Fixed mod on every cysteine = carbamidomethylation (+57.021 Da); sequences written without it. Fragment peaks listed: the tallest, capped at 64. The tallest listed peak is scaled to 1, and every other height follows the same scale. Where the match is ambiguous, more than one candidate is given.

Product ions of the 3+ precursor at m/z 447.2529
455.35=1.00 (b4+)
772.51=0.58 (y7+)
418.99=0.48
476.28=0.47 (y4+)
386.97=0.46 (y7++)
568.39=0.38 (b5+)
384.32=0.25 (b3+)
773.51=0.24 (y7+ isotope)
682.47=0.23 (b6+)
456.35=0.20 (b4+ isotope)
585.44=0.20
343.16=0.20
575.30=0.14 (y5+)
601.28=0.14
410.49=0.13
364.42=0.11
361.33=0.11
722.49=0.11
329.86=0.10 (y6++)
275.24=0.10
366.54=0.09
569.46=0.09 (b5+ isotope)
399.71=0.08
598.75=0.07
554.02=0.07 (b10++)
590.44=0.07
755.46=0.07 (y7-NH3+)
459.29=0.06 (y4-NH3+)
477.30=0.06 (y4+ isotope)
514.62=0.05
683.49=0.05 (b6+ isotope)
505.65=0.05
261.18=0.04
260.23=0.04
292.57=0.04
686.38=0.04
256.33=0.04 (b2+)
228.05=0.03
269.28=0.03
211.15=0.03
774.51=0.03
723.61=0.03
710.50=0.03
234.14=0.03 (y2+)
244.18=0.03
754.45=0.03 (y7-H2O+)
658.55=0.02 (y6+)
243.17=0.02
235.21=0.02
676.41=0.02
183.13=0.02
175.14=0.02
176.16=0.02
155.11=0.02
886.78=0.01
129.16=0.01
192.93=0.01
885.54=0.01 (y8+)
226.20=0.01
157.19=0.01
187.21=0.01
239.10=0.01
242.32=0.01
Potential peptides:
1. RVQALNT[-18.0106]VNQSK [good]
Modified residues: dehydration on T7 | Formula: C56H98N20O18 | Precursor error: +0.1 ppm | Cleavages seen: 8 of 11 | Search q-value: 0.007 | Protein: SH3 and PX domain-containing protein 2A (SH3PXD2A, Q5TCZ1) | Protein positions: 932-943 | Organism: Homo sapiens | Precursor neutral mass: 1338.737 Da | Stretches of unproven order: R1-V2, N9-Q10, S11-K12

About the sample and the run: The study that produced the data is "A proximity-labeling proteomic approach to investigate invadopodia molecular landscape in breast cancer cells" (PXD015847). In terms of species, the sample is from Homo sapiens. BioID proximity biotinylation was used to map the in-cell neighbours of the invadopodia protein Tks5 in MDA-MB-231 breast cancer cells seeded on gelatin. Biotinylated proteins captured from cells expressing full-length Tks5-BirA*, PX-domain-deleted Tks5-BirA* (short form, not localized to invadopodia) or BirA* alone were compared by label-free quantification, with biological duplicates each injected three times. The sample: strain: MDA-MB-231; material: cells; extract: avidin pulldown of biotinylated proteins. The protease here was trypsin. MS used: LTQ Orbitrap Velos. Fragment masses are of low resolution, good to about 0.5 m/z.